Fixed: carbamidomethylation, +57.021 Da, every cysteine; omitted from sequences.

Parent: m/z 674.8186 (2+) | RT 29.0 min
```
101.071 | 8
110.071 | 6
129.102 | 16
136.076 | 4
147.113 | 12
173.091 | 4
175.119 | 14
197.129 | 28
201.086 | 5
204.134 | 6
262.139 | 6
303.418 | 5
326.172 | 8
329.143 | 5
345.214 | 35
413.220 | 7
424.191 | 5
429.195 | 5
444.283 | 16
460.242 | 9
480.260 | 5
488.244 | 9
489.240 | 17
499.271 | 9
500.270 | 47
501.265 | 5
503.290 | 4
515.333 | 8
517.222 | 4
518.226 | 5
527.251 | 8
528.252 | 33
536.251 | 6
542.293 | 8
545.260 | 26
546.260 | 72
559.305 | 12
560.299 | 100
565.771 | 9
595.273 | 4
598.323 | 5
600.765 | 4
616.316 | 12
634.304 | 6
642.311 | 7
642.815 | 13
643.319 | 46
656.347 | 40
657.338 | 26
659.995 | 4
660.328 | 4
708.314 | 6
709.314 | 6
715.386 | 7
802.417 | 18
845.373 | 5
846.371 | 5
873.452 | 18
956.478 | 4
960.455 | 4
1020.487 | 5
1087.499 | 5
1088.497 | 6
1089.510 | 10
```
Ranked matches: {"AEQM(ox)ASVQNAQR": "90%"}
PTMs: oxidation on M4
Chemical formula: C52H89N19O21S
Intensity explained: 14%
Protein match: Tight junction protein 2 (TJP2, Q9UDY2)
Measured neutral mass: 1347.623 Da
Stretches of unproven order: A1-E2, Q8-Q11
Peak labels: 175.119 = y1, 616.316 = y5, 715.386 = y6, 802.417 = y7, 873.452 = y8, 1020.487 = y9, 201.086 = b2, 329.143 = b3, 565.771 = y10-18^2, 173.091 = a2, 642.815 = prec-64^2, 101.071 = immonium Q

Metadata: The analysed material came from Homo sapiens. Experimental condition: material: cells; extract: anti-Flag immunoprecipitation. The proteins had been digested by trypsin. Acquisition details: instrument Q Exactive HF, fragmentation HCD.